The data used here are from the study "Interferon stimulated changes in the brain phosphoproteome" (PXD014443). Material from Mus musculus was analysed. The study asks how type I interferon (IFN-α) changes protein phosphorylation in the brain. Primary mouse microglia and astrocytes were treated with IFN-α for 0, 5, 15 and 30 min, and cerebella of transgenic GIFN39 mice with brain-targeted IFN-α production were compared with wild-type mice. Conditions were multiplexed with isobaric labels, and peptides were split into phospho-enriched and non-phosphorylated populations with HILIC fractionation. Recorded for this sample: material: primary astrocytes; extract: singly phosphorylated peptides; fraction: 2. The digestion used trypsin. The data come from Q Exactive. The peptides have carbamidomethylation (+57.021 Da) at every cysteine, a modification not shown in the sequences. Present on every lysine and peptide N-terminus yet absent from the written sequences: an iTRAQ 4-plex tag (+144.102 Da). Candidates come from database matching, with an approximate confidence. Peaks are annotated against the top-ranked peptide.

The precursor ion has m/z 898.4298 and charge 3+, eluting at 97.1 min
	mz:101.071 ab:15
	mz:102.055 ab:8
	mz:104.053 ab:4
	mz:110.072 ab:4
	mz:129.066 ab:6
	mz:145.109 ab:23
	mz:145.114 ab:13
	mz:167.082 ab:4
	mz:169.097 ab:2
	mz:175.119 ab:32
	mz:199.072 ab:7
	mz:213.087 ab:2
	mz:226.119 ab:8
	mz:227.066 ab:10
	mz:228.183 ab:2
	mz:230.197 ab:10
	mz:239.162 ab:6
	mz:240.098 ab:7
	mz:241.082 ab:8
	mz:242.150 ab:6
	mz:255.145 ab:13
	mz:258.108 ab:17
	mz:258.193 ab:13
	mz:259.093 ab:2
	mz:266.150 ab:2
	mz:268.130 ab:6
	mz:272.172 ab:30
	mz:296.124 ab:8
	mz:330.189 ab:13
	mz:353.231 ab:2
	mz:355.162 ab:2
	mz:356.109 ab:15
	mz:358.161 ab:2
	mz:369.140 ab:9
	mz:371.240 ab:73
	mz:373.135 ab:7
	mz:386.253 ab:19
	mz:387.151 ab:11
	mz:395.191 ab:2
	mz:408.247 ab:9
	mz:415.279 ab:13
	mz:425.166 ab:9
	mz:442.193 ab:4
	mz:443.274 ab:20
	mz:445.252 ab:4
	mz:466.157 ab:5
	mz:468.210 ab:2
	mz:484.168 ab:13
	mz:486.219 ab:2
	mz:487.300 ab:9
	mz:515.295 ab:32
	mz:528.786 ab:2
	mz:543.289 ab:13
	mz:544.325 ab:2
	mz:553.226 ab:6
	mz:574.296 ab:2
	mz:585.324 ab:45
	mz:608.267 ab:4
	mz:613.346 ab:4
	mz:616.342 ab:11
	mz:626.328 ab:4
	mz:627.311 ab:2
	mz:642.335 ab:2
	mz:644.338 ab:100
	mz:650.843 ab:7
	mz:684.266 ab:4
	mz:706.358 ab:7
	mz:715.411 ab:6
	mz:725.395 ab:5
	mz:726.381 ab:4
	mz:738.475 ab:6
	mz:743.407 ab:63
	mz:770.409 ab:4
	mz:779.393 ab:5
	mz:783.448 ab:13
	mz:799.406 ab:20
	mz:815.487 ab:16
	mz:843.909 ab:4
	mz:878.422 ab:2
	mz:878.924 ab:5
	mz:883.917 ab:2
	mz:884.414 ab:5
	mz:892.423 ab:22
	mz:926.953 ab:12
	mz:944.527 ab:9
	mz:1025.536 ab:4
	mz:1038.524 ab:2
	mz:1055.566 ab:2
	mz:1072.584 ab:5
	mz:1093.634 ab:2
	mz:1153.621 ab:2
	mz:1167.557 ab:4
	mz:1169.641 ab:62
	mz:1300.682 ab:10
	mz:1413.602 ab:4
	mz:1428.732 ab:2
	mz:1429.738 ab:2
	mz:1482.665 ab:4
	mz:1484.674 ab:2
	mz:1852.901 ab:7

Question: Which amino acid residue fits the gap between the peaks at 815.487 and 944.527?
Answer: The spacing comes out at 129.040. That corresponds to glutamate (E), residue mass 129.043.

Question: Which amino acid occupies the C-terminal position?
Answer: It is arginine (R).

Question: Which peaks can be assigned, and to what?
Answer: 175.119 [y1] | 272.172 [y2] | 371.240 [y3] | 543.289 [y5] | 815.487 [y6] | 408.247 [y6^2] | 944.527 [y7] | 1072.584 [y8] | 1169.641 [y9] | 585.324 [y9^2] | 1300.682 [y10] | 650.843 [y10^2] | 1428.732 [y11] | 779.393 [y12^2] | 843.909 [y13^2] | 258.193 [b1] | 386.253 [b2] | 515.295 [b3] | 644.338 [b4] | 743.407 [b5] | 255.145 [y2-17] | 353.231 [y3-18] | 1055.566 [y8-17] | 642.335 [y10-17^2] | 706.358 [y11-17^2] | 878.422 [y14-98^2] | 1852.901 [y15-98] | 926.953 [y15-98^2] | 626.328 [b4-18] | 627.311 [b4-17] | 725.395 [b5-18] | 726.381 [b5-17] | 1038.524 [b8-98] | 1167.557 [b9-98] | 230.197 [a1] | 487.300 [a3] | 616.342 [a4] | 715.411 [a5] | 892.423 [parent-18^3] | 226.119 [int PQ] | 240.098 [int QE-18] | 241.082 [int EE-18] | 258.108 [int QE] | 259.093 [int EE] | 355.162 [int PQE] | 358.161 [int EEV] | 369.140 [int QEE-18] | 387.151 [int QEE] | 445.252 [int KGD] | 486.219 [int QEEV] | 544.325 [int KGDV] | 574.296 [int EKGD] | 799.406 [int PQEKGD] | 101.071 [imm(Q)] | 102.055 [imm(E)] | 104.053 [imm(M)] | 145.109 [tag ion] | 878.924 [y14-98^2 13C] | 1429.738 [y11 13C]

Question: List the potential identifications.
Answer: {"LQEEVPS(+79.97)EEQMPQEKGDVPR": 0.99}

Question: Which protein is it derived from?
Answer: Golgi membrane protein 1 (Golm1, Q91XA2), residues 207 to 226.